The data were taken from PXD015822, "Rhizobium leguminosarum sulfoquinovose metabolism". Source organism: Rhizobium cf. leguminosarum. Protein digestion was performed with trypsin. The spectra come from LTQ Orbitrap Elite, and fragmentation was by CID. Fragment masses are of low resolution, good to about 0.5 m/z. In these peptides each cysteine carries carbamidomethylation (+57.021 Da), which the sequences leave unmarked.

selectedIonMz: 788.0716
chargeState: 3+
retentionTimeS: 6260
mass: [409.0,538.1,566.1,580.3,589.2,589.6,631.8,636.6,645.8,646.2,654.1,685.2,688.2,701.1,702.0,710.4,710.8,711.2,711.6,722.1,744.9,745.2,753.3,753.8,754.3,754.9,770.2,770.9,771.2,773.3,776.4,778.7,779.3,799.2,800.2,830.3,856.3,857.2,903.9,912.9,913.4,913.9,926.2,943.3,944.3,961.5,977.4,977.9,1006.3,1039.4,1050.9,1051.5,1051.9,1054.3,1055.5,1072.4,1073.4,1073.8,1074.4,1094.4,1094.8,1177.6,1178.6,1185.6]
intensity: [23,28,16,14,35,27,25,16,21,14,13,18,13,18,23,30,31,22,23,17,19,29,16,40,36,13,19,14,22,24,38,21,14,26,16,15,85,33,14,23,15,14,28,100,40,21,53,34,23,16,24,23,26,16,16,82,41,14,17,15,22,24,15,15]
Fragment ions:
mz,ion
409.0,y3
538.1,y4
580.3,b11-H2O++
589.2,b11++
645.8,b12++
685.2,y5
710.8,b13++
753.8,b14++
799.2,y6
800.2,y6 isotope
830.3,b16-H2O++ or b8-H2O
856.3,y7
857.2,y7 isotope
903.9,b17-H2O++
912.9,b17++ or y16-H2O++
943.3,y8
944.3,y8 isotope
961.5,b9
977.4,b18++
1050.9,b19++
1072.4,y9
1073.4,y9 isotope
1094.8,b20++
1177.6,b11
1178.6,b11 isotope
1185.6,y10
Putative peptide: IVHGLNTILSEIESGNFEFSR
Chance of being right: 0.99
Calculated mass: 2361.1965 Da | Mass error: -1.5 ppm | Bonds covered: 11 of 20 | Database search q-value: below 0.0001 | Observed mass: 2361.193 Da | Residues whose order the peaks leave open: I1-L9, S10-E11